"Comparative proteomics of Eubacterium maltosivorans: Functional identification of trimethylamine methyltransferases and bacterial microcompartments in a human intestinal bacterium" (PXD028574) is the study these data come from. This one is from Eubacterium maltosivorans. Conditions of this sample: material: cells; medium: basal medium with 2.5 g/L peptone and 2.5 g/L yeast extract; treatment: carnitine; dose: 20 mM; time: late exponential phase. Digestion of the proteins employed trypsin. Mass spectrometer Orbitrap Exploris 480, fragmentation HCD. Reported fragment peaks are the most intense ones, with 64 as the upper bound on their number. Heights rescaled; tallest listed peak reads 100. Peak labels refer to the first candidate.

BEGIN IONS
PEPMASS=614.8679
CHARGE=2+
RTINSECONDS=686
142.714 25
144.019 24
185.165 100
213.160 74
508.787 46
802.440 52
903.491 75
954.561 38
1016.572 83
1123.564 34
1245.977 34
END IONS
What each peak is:
a2+ 185.165
y9+ 1016.572
y8+ 903.491
b2+ 213.160
y7+ 802.440
y9++ 508.787
b9+ 954.561
Possible identities:
1. IVLTGNKLDQK - 90%
PTMs: none
Formula: C54H97N15O17
Calculated mass: 1227.7187 Da
Error: +2.1 ppm
Matched intensity: 80%
Protein: Large ribosomal subunit protein uL13 (rplM, A0A4V1GM15)
Location: 65-75
Protein's organism: Eubacterium maltosivorans